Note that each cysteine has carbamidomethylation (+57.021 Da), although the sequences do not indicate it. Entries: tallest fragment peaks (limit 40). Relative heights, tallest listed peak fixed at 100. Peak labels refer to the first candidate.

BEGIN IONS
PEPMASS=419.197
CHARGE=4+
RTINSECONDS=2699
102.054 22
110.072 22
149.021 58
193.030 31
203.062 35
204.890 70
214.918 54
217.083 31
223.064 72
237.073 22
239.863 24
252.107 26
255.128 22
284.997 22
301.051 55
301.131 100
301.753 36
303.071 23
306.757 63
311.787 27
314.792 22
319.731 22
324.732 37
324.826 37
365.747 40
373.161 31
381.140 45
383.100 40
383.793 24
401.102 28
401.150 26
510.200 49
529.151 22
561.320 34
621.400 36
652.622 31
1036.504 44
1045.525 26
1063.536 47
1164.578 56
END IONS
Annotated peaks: -
Peptide: not identified
Measured neutral mass: 1672.759 Da

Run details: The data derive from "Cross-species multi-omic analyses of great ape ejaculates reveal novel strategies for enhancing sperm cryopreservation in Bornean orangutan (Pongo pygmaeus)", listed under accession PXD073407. The study covers Pan troglodytes and Pongo pygmaeus. Digestion enzyme: trypsin. Instrument = Orbitrap Fusion.